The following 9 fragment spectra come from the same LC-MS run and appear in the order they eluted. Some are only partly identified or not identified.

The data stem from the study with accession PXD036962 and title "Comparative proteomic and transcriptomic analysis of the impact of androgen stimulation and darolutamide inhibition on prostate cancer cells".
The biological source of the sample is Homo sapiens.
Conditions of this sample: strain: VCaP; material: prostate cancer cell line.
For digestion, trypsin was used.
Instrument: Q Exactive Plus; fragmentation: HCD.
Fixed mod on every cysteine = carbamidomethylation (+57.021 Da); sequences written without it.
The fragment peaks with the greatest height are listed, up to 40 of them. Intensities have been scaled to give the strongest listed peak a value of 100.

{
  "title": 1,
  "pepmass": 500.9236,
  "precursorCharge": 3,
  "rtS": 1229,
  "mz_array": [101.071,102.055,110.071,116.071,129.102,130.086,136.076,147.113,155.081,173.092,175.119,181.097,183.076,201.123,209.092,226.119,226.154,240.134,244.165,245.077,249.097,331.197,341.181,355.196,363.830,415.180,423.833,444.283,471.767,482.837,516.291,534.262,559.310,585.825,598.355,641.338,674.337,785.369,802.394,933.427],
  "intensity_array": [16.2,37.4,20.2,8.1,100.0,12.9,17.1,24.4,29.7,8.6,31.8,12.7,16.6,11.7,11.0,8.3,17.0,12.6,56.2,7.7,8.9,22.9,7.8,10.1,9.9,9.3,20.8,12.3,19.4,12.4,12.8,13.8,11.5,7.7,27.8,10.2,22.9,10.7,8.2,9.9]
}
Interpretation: KKEEPSQN[Deamidated]DISPK
Assignment confidence: almost certain, 98%
PTMs: deamidation on N8 | From protein: Nucleolar RNA helicase 2 (DDX21, Q9NR30) | Organism: Homo sapiens
Ions assigned: imm(Q) (101.07); imm(E) (102.06); b2(2+) (129.10); y1-NH3 (130.09); y1 (147.11); y2-H2O (226.15); y2 (244.17); y3 (331.20); b6-H2O(2+) (341.18); y4 (444.28); y5 (559.31); y6 (674.34); y7-NH3 (785.37); y7 (802.39)

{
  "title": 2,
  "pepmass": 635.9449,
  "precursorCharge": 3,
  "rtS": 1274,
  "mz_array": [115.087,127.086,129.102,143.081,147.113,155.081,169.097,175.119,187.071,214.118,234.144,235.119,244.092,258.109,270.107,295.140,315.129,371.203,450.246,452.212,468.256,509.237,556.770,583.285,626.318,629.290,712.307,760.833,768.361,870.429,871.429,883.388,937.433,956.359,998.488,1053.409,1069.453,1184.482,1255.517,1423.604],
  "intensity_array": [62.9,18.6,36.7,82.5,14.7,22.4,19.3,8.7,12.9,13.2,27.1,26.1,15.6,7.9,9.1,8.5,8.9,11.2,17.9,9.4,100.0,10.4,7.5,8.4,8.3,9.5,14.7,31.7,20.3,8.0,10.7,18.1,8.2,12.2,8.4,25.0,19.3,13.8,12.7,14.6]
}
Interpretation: AAADGPPAADGEDGQDPHSK
Assignment confidence: almost certain, 99%
PTMs: none | From protein: Thioredoxin domain-containing protein 5 (TXNDC5, Q8NBS9) | Organism: Homo sapiens
Ions assigned: a2 (115.09); internal-GP-CO (127.09); y1-H2O (129.10); b2 (143.08); y1 (147.11); internal-GP (155.08); internal-PA (169.10); internal-AD (187.07); b3 (214.12); y2 (234.14); internal-PH (235.12); internal-QD (244.09); internal-AAD (258.11); internal-DGP (270.11); internal-AADG (315.13); y3 (371.20); y4-H2O (450.25); internal-PPAAD (452.21); y4 (468.26); internal-PPAADG (509.24); y5 (583.29); y14(2+) (712.31); y15(2+) (760.83); y7 (768.36); y8 (883.39); y10 (1069.45); y11 (1184.48); y12 (1255.52); y14 (1423.60)

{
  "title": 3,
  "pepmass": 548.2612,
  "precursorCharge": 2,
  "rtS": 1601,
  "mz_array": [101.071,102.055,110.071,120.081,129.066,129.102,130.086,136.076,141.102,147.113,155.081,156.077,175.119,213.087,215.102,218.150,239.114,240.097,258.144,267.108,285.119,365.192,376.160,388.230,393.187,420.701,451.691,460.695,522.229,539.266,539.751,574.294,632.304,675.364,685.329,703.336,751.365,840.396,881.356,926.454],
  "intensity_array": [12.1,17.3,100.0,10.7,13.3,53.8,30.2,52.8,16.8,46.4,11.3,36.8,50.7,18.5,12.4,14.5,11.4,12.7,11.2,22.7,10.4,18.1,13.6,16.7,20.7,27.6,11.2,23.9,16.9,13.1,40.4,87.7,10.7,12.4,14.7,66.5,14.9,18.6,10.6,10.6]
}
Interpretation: [Formyl]-INHEGEVNR
Assignment confidence: highly likely, 85%
Also possible: none of these - less likely, 15%
PTMs: formylation on the N-terminus
Ions assigned: imm(E) (102.06); imm(H) (110.07); y1 (175.12); internal-HE-CO (239.11); internal-HE (267.11); a3 (365.19); b3-NH3 (376.16); y3 (388.23); b3 (393.19); y7(2+) (420.70); b4 (522.23); precursor-NH3(2+) (539.75); y5 (574.29); y6-H2O (685.33); y6 (703.34); y7 (840.40)

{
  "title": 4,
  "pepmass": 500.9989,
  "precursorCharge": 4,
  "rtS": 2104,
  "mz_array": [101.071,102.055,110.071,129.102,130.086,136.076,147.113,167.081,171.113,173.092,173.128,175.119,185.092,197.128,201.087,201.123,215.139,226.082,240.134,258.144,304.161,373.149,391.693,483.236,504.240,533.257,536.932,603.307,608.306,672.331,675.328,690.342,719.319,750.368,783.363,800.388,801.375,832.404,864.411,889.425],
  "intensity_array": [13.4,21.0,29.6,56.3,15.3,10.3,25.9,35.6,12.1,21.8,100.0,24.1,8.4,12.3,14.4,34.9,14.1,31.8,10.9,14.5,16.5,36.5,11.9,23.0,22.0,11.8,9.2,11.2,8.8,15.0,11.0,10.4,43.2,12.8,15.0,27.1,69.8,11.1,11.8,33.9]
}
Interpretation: EMIEKDQDHLDKEIEK as its M+1 isotope
Assignment confidence: about even, 60%
Also possible: none of these - about even, 40%
Ions assigned: imm(Q) (101.07); a1 (102.06); imm(H) (110.07); y1-H2O (129.10); y1-NH3 (130.09); y1 (147.11); y2-H2O (258.14)

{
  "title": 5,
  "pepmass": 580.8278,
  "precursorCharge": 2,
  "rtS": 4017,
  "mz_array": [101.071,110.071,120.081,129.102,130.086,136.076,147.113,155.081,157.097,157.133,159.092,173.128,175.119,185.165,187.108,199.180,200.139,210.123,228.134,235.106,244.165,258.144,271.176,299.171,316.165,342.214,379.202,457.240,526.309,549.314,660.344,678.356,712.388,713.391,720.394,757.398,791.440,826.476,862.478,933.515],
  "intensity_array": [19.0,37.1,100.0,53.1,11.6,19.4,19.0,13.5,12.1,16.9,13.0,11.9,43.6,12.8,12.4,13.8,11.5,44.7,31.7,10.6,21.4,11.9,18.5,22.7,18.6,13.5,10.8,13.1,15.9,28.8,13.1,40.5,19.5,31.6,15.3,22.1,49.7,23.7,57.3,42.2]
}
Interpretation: [Formyl]-KAAALEFLNR
Assignment confidence: more likely than not, 75%
Also possible: K[Formyl]AAALEFLNR - less likely, 5%; none of these - less likely, 20%
Localization is not certain.
Ions assigned (first sequence): imm(F) (120.08); a1 (129.10); b1 (157.10); y1 (175.12); a2 (200.14); b2-H2O (210.12); b2 (228.13); a3 (271.18); b3 (299.17); y4 (549.31); y5-H2O (660.34); y5 (678.36); y6 (791.44); y7 (862.48); y8 (933.52)

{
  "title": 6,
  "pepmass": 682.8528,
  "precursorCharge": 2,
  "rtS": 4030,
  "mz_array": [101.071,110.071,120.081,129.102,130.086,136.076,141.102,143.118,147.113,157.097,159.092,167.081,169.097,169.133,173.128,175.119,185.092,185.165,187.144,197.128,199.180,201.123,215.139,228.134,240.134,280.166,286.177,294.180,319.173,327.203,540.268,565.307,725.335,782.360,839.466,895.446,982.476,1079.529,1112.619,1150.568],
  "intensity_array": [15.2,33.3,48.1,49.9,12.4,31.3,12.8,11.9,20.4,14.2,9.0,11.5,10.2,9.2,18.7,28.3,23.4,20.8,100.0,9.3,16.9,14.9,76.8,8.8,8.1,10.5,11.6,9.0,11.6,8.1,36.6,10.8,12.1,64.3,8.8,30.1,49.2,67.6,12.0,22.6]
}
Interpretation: TLAPSLGCFVGSR
Assignment confidence: almost certain, 99%
PTMs: only the fixed ones | From protein: Translocator protein (TSPO, P30536) | Organism: Homo sapiens
Ions assigned: imm(F) (120.08); internal-VG-CO (129.10); internal-AP-CO (141.10); internal-VG (157.10); internal-PS-H2O (167.08); internal-AP (169.10); internal-SL-CO (173.13); y1 (175.12); internal-PS (185.09); a2 (187.14); b2-H2O (197.13); internal-SL (201.12); b2 (215.14); b3 (286.18); y3 (319.17); y10(2+) (540.27); y5 (565.31); y6 (725.34); y7 (782.36); y8 (895.45); y9 (982.48); y10 (1079.53); y11 (1150.57)

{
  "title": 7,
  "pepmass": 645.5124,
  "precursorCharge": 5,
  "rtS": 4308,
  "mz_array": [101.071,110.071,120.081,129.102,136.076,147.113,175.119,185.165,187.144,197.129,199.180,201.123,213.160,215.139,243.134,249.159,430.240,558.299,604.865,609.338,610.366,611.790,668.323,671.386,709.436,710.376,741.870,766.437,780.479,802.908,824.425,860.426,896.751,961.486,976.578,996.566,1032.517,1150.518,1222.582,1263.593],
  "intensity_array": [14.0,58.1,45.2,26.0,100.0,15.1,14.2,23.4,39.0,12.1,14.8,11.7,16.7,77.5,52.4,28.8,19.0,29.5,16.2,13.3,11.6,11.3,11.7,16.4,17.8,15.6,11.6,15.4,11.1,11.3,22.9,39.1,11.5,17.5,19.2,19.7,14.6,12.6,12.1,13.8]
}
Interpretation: LELYQEMDHPLAHYFISSSHNTYLTGR as its M+1 isotope
Assignment confidence: highly likely, 85%
Also possible: none of these - less likely, 15%
PTMs: none | From protein: 1-phosphatidylinositol 4,5-bisphosphate phosphodiesterase beta-4 (PLCB4, Q15147) | Organism: Homo sapiens
Ions assigned: imm(Q) (101.07); imm(H) (110.07); imm(F) (120.08); imm(Y) (136.08); y1 (175.12); internal-IS (201.12); a2 (215.14); b2 (243.13); y5 (609.34); y11(2+) (611.79); y6 (710.38); y13(2+) (741.87); y7 (824.43); y8 (961.49); y18(2+) (1032.52); y11 (1222.58)

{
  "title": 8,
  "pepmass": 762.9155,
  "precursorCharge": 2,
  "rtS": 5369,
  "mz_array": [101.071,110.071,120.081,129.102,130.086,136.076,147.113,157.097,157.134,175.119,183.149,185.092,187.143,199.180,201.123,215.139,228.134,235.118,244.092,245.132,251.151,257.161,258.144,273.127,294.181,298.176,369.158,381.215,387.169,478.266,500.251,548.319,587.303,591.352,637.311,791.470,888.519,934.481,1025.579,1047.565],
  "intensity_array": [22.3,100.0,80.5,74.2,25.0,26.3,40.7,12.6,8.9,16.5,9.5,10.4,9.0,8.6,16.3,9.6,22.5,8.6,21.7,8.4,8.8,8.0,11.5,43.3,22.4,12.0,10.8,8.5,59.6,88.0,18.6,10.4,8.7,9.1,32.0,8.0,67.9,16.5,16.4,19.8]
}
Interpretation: [Formyl]-MLNIHPSLLPSFK
Assignment confidence: highly likely, 85%
Also possible: none of these - less likely, 15%
PTMs: formylation on the N-terminus | From protein: Trifunctional purine biosynthetic protein adenosine-3 (GART, P22102) | Organism: Homo sapiens
Ions assigned: imm(H) (110.07); imm(F) (120.08); y1-H2O (129.10); y1-NH3 (130.09); y1 (147.11); internal-PS-CO (157.10); internal-PS (185.09); internal-SL (201.12); internal-LN (228.13); internal-HP (235.12); a2 (245.13); internal-IH (251.15); b2 (273.13); y2 (294.18); internal-PSL (298.18); b3-H2O (369.16); y3 (381.22); b3 (387.17); y4 (478.27); b4 (500.25); y5 (591.35); b5 (637.31); y7 (791.47); y8 (888.52); b8 (934.48); y9 (1025.58); b9 (1047.57)

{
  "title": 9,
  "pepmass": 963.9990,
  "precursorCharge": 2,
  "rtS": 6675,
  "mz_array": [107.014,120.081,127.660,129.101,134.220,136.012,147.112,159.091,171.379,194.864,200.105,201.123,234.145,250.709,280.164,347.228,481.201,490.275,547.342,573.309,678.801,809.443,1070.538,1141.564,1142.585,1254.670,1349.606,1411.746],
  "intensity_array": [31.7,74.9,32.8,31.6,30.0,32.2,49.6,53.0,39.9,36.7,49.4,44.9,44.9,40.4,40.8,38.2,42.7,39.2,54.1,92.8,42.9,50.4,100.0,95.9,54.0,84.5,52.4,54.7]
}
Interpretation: AGATSEGVLANFFN[Deamidated]SLLSK
Assignment confidence: highly likely, 85%
Also possible: none of these - less likely, 15%
PTMs: deamidation on N14 | From protein: Cytoplasmic dynein 1 light intermediate chain 1 (DYNC1LI1, Q9Y6G9) | Organism: Homo sapiens
Ions assigned: imm(F) (120.08); y1-H2O (129.10); y1 (147.11); b3 (200.11); y2 (234.15); y3 (347.23); y5 (547.34); y7 (809.44); y9 (1070.54); y11 (1254.67)